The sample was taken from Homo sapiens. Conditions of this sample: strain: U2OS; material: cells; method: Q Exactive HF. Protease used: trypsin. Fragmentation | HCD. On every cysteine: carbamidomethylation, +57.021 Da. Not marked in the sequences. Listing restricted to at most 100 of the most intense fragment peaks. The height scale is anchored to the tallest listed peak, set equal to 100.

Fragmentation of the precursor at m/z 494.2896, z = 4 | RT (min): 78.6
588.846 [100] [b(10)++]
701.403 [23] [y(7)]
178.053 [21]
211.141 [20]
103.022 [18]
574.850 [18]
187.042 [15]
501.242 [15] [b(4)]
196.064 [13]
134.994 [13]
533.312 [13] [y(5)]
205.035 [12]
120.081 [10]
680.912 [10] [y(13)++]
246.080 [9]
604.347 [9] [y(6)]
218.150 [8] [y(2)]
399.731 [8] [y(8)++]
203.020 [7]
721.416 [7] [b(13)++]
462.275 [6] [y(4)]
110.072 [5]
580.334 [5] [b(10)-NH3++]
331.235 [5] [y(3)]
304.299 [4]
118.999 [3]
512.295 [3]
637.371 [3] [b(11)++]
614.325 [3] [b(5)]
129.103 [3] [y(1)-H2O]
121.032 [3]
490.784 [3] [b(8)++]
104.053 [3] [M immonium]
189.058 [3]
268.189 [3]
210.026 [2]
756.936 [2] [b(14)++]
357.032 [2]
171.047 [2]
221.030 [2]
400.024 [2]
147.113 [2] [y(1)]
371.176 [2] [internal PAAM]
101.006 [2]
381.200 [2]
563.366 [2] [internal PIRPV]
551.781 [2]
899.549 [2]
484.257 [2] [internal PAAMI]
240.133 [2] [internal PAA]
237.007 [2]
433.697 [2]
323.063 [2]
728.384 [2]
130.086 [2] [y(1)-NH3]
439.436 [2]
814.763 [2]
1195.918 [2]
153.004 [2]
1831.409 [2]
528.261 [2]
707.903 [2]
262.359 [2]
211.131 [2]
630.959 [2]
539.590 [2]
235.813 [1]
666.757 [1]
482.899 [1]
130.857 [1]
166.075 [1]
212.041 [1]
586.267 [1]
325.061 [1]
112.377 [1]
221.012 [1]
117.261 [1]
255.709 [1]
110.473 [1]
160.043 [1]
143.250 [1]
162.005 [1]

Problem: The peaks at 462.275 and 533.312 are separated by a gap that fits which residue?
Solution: The residue mass of alanine (A) is 71.037, which matches the gap of 71.037.

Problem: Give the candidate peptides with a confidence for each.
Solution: QRSELPIRPVPPAAMIAK (99%)

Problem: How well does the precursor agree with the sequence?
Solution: By calculation the m/z is 494.2884, which means an error of +2.5 ppm.

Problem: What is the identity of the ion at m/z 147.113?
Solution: m/z 147.113 is assigned as y(1), that is, the last residue (K), charge 1+.